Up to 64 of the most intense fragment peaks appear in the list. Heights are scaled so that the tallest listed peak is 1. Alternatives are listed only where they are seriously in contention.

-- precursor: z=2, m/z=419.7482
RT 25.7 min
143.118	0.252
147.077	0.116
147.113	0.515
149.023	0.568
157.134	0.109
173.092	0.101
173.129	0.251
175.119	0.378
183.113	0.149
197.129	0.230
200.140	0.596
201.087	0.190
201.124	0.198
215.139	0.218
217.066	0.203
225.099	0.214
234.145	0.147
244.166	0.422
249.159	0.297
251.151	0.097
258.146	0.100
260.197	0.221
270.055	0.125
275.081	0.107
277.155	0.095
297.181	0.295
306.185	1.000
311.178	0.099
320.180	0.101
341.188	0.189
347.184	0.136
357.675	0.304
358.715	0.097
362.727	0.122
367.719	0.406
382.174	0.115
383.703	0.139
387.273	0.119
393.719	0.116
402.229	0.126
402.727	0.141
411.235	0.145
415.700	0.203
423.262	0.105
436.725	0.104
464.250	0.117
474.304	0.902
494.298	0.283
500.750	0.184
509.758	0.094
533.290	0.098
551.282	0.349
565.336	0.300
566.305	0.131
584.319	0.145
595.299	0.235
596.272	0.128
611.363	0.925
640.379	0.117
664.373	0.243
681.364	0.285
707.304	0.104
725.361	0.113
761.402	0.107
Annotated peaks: 175.119 [y(1)]; 200.140 [a(2)]; 297.181 [y(5)-H2O++]; 306.185 [y(5)++]; 347.184 [b(3)-H2O]; 362.727 [y(6)++]; 387.273 [y(3)]; 411.235 [prec-NH3++]; 474.304 [y(4)]; 611.363 [y(5)]; 664.373 [b(6)]
Candidates, best first: {"NLHSIVR": "very high"}
Formula: C36H63N13O10 | Monoisotopic mass: 837.4821 Da | Precursor mass error: -0.3 ppm | Source protein: Tubulin tyrosine ligase like 12 (TTLL12, Q08E58) | Residues: 445-451 | Measured neutral mass: 837.482 Da

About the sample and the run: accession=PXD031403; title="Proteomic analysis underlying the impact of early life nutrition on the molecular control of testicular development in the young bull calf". The sample comes from Bos taurus. Experimental condition: material: testes parenchyma. Protease for the digest: trypsin. Fragment spectra were generated by HCD and measured on Q Exactive.